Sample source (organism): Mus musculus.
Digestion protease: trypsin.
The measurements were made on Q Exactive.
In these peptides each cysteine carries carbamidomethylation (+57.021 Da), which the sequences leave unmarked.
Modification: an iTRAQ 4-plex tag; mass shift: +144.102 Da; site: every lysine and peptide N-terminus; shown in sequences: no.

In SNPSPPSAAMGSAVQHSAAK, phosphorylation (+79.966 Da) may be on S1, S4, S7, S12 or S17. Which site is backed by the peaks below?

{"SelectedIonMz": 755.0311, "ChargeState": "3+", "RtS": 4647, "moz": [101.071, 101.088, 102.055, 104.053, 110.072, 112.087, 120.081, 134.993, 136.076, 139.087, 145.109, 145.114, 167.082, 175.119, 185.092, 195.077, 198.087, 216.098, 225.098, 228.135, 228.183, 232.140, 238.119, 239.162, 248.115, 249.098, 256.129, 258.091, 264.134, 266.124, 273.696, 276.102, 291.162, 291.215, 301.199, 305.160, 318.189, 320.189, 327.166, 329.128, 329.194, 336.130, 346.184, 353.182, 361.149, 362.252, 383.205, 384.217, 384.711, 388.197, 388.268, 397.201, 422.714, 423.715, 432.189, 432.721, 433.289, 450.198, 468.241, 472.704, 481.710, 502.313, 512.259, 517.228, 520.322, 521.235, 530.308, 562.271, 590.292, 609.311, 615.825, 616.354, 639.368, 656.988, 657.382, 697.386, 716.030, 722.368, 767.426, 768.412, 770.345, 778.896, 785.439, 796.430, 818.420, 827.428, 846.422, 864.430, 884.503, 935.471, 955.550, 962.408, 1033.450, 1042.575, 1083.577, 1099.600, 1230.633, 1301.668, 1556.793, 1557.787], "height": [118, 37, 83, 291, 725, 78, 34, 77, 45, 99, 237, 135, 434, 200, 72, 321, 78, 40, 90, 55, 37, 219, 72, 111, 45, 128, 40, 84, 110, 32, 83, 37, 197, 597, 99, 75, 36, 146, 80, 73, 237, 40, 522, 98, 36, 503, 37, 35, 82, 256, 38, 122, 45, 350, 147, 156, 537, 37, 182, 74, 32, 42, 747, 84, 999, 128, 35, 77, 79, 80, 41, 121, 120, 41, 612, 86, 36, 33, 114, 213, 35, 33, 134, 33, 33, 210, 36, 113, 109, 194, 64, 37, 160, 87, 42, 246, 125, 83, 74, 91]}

Ion(s) b1 at 232.140 and b2 at 346.184: match for S4, no match for S1. S4 accounts for y15++ at 778.896, y16++ at 827.428 and y15 at 1556.793, which S7 cannot do. Supporting ion data: y16++ at 827.428, b9 at 1033.450 and y10 at 1099.600. Fit: S4, not S12. Modified at S4: SNPS(+79.97)PPSAAMGSAVQHSAAK.

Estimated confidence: 0.99
Fragment ions: 101.071 -> Imm-Q; 104.053 -> Imm-M; 110.072 -> Imm-H; 145.109 -> intact tag; 167.082 -> int. PS-H2O; 185.092 -> int. PS; 198.087 -> int. GSA-H2O; 216.098 -> int. GSA; 225.098 -> int. HS; 228.135 -> int. VQ; 232.140 -> b1; 238.119 -> int. PSA-H2O; 256.129 -> int. PSA; 258.091 -> int. MGS-H2O; 266.124 -> int. QH; 276.102 -> int. MGS; 291.215 -> y1; 318.189 -> a2; 320.189 -> y5-H2O++; 327.166 -> int. PSAA; 329.194 -> y5++; 346.184 -> b2; 353.182 -> int. PPSA; 362.252 -> y2; 384.217 -> y6-H2O++; 384.711 -> y6-NH3++; 433.289 -> y3; 502.313 -> y4-H2O; 512.259 -> b4-H3PO4; 520.322 -> y4; 609.311 -> b5-H3PO4; 615.825 -> y11++; 639.368 -> y5-H2O; 657.382 -> y5; 722.368 -> parent-H3PO4+++; 767.426 -> y6-H2O; 768.412 -> y6-NH3; 778.896 -> y15++; 785.439 -> y6; 818.420 -> y16-H2O++; 827.428 -> y16++; 864.430 -> b8-H3PO4; 884.503 -> y7; 935.471 -> b9-H3PO4; 955.550 -> y8; 962.408 -> b8; 1033.450 -> b9; 1042.575 -> y9; 1099.600 -> y10; 1230.633 -> y11; 1301.668 -> y12; 1556.793 -> y15; 1557.787 -> y15 isotope